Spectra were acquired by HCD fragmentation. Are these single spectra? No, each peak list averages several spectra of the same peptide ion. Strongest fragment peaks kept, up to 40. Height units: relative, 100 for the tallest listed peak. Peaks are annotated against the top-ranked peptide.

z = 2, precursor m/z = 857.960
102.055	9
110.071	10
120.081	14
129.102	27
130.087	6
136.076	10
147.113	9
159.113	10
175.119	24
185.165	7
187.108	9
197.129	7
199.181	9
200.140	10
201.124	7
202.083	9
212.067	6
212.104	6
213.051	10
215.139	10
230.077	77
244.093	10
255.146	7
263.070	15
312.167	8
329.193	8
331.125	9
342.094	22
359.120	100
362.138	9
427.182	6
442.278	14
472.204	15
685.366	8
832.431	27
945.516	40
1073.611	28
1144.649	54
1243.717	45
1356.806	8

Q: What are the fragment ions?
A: y1 (175.119), y3 (329.193), y4 (442.278), y6 (685.366), y7 (832.431), y8 (945.516), y9 (1073.611), y10 (1144.649), y11 (1243.717), y12 (1356.806), b2 (230.077), b3 (359.120), b4 (472.204), y2-NH3 (255.146), y3-NH3 (312.167), b2-H2O (212.067), b2-NH3 (213.051), b3-NH3 (342.094), a2 (202.083), a3 (331.125), internal-AK (200.140), internal-NE (244.093), Imm-E (102.055), Imm-F (120.081)

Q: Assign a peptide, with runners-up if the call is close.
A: DNEIVAKLFNELGPR, 0.99

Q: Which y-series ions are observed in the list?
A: y1, y3, y4, y6, y7, y8, y9, y10, y11 and y12.

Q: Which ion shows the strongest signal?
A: m/z 359.120 is identified as b3, representing the first 3 residues (DNE), charge 1+.